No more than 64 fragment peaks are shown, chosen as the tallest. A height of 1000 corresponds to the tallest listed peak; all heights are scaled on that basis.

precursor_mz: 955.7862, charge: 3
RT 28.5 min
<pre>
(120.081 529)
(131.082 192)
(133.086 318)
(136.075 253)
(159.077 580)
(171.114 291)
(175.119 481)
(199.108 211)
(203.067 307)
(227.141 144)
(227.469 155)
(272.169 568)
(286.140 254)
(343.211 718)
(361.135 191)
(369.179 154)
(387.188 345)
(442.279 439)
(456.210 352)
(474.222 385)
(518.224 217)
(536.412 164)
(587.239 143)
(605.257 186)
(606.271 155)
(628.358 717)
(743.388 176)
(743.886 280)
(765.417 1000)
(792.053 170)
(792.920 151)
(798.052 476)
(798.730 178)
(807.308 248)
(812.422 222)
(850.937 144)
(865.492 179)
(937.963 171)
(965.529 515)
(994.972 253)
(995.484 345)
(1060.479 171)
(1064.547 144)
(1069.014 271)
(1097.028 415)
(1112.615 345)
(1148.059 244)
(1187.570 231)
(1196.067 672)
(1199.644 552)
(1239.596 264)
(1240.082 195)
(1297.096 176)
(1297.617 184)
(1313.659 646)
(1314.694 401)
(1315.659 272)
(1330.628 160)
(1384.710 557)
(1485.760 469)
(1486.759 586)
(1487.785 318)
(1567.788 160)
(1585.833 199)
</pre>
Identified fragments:
765.417	y6
343.211	y3
628.358	y5
1196.067	y22 2+
1313.659	y11
1486.759	y13 13C
159.077	b2
272.169	y2
1384.710	y12
1199.644	y10
120.081	imm F
965.529	y8
175.119	y1
1485.760	y13
442.279	y4
1097.028	y20 2+
474.222	b5
456.210	b5-H2O
1112.615	y9
387.188	b4
203.067	internal DS
171.114	internal GL
743.886	y13 2+ 13C
1239.596	y23 2+
286.140	internal GLD
994.972	y18 2+
1187.570	y22-NH3 2+
518.224	internal PTGFD
199.108	internal PT
131.082	a2
605.257	internal PTGFDS
743.388	y13 2+
1297.096	b25 2+
1060.479	b11-H2O
1567.788	y14-NH3
369.179	b4-H2O
792.920	y14 2+
Best match: TGLDSPTGFDSSDVTANSFTVHWVAPR as its M+1 isotope
Certainty: 0.80
Alternatives: n/a
Precursor neutral mass: 2864.337 Da (M+1 peak)

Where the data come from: Experimental condition: strain: H9c2. The protein sample was treated with trypsin for digestion. Fragmentation used: HCD.